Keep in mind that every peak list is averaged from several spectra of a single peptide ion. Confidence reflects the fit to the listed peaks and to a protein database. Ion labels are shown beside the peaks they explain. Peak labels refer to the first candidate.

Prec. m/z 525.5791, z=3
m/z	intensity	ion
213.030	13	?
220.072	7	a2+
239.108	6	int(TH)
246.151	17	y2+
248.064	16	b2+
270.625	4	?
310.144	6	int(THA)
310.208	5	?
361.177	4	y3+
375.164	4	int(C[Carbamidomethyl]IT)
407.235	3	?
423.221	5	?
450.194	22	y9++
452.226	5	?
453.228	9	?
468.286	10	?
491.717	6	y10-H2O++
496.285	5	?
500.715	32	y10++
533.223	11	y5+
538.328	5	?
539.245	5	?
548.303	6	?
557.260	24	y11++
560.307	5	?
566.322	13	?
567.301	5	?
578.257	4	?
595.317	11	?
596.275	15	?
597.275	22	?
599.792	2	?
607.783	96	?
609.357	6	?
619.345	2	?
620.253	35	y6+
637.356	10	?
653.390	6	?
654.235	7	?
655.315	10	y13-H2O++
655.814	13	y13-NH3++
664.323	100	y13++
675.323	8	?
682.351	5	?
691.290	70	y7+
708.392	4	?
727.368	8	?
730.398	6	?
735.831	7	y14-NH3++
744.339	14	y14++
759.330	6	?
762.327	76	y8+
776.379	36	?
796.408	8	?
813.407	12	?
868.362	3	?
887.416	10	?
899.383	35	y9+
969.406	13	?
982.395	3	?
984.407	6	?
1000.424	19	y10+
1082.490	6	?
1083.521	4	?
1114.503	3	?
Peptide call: SC[Carbamidomethyl]ITLTHAASGDDAR
ID confidence: 0.99
Next best: none found
Modified residues: carbamidomethylation on C2 | Molecular formula: C62H103N21O25S | Monoisotopic mass: 1573.7155 Da | Intensity explained: 56% | Order not fixed by the main ion series: I3-T4, G11-D12, A14-R15

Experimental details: Origin (species): Zea mays. Peptides were fragmented with CID.